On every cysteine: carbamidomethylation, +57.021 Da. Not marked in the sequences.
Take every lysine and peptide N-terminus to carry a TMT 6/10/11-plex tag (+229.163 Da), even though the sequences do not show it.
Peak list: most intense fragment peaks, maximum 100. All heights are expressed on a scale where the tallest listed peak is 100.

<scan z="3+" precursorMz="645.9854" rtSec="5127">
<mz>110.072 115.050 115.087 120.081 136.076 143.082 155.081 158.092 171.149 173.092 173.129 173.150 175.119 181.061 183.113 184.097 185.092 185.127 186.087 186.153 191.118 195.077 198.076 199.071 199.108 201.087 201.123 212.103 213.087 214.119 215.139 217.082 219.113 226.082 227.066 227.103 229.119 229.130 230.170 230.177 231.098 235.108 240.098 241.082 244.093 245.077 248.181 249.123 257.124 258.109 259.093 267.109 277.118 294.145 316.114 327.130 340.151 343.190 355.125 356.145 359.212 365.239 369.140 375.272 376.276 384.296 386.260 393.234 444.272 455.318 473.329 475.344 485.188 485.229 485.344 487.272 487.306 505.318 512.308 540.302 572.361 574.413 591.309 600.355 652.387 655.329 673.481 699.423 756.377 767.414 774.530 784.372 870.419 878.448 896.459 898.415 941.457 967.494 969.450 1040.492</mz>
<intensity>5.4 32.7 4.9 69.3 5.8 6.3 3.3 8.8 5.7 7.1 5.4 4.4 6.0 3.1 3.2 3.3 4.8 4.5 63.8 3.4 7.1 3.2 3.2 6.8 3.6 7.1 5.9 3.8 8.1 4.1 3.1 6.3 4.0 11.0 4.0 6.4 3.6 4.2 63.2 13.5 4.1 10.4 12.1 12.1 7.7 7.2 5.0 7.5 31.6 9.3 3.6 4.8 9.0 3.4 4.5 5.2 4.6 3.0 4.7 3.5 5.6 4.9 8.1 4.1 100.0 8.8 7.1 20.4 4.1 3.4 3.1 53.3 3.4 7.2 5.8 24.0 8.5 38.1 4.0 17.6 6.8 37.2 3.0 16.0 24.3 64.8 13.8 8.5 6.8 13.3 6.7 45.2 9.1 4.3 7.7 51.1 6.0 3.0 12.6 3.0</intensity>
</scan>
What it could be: {"YFDENAAEDFEK": 0.99}
Chemical formula: C82[13C]8H128N16[15N]2O29
Matched intensity: 49%
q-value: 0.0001
Source protein: Ubiquitin carboxyl-terminal hydrolase 15 (USP15, Q9Y4E8)
Taxon: Homo sapiens
Annotated peaks: imm(F) at 120.08, imm(Y) at 136.08, whole tag at 230.17, internal-NAA at 257.12, internal-AED at 316.11, a1 at 365.24, y1 at 376.28, b1 at 393.23, y2-H2O at 487.31, y2 at 505.32, a2 at 512.31, b2 at 540.30, y3 at 652.39, b3 at 655.33, a4 at 756.38, y4 at 767.41, b4 at 784.37, a5 at 870.42, y5-H2O at 878.45, y5 at 896.46, b5 at 898.42, a6 at 941.46, y6 at 967.49, b6 at 969.45, b7 at 1040.49

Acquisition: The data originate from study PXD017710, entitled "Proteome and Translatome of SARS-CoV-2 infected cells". In terms of species, the sample is from Homo sapiens. Digest: trypsin. For these measurements the instrument was Q Exactive HF and fragmentation was done by HCD.